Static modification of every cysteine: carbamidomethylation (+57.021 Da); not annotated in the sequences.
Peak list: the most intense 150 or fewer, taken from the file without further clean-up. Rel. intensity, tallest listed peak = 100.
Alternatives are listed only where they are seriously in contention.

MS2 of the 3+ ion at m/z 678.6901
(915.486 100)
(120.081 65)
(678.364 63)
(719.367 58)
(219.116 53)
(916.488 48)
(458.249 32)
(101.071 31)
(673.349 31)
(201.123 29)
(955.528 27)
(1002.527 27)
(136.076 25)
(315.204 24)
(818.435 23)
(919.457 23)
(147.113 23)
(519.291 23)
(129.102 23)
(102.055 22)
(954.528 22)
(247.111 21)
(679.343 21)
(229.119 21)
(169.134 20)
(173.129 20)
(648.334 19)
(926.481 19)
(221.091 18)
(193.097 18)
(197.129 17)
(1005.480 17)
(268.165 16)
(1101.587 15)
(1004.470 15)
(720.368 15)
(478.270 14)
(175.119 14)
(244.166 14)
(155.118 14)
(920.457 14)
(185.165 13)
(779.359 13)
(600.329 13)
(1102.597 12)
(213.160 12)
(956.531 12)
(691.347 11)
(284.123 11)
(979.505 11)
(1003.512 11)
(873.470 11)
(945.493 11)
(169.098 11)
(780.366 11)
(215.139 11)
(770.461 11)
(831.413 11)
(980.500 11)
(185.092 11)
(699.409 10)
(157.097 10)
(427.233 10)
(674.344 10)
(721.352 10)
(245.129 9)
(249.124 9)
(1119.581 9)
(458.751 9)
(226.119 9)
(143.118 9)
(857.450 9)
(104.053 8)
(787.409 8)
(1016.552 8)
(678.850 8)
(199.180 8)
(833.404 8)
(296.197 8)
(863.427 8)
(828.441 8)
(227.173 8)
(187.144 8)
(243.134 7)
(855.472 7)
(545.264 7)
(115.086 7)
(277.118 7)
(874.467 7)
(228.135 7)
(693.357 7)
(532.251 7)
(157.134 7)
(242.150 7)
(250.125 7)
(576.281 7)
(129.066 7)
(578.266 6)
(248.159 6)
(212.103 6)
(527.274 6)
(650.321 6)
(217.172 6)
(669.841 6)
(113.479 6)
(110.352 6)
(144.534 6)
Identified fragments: 175.119: y1+ +R, 519.291: y5+, 648.334: y6+ +E, 719.367: y7+ +A, 818.435: y8+ +V, 915.486: y9+ +P, 458.249: y9++, 1002.527: y10+ +S, 247.111: b2+ +M[Oxidation]V, 578.266: b5+ +PFS, 691.347: b6+ +I, 919.457: b8+ +LD, 1119.581: b10+ +LS, 427.233: b4-CH4SO+, 673.349: b6-H2O+, 219.116: a2+, 268.165: internal PVA, 102.055: imm. E, 104.053: imm. M, 120.081: imm. F, 458.751: y9++ isotope, 720.368: y7+ isotope, 916.488: y9+ isotope, 920.457: b8+ isotope
Ranked matches:
1) M[Oxidation]VPFSILDLSPVAEGSSIR [75%]
2) M[Oxidation]VPFSILDLSPVAEGSTVR [15%]
Another sequence also explains some of the peaks.
Measured neutral mass: 2033.048 Da

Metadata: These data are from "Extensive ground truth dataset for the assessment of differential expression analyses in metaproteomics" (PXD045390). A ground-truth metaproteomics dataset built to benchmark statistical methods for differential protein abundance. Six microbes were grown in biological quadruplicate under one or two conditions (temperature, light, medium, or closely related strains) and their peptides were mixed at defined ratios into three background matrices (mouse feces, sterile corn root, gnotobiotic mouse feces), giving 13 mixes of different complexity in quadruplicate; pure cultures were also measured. For digestion, trypsin was used. Spectra were acquired by HCD fragmentation; the instrument was Orbitrap Exploris 480.